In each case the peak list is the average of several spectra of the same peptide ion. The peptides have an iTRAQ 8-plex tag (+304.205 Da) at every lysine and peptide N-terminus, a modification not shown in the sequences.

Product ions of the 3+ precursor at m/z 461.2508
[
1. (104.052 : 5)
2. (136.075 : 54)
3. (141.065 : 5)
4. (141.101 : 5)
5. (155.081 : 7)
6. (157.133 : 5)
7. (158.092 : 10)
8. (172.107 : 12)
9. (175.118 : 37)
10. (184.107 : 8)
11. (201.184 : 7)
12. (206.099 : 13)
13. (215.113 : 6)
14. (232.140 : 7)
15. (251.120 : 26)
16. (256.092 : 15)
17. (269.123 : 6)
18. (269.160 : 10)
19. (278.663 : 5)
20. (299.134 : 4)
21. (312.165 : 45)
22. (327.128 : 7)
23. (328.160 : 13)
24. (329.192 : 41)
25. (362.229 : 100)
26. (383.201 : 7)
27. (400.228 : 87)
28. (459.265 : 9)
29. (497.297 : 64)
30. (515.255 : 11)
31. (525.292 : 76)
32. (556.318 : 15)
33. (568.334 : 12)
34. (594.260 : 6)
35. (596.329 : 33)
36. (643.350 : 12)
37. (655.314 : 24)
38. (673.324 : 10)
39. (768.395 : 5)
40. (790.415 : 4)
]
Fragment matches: 136.075 imm Y | 155.081 PG internal | 158.092 y1-NH3 | 175.118 y1 | 215.113 y2-NH3 | 232.140 y2 | 312.165 y3-NH3 | 328.160 y7-H2O++ | 329.192 y3 | 362.229 b1 | 383.201 y4-NH3 | 400.228 y4 | 497.297 a2 | 515.255 y5 | 525.292 b2 | 568.334 a3 | 596.329 b3 | 655.314 y7-H2O | 673.324 y7 | 768.395 y8-H2O
Ranking: {"GYALGTDAPGR": "almost certain"}
Modifications: only the fixed ones
Chemical formula: C53[13C]7H96N17[15N]O19
Calculated mass: 1380.7304 Da
Bond coverage: 9 of 10
Residues whose order the peaks leave open: G5-T6

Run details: The biological material was derived from Arabidopsis thaliana. The fragments were produced by HCD.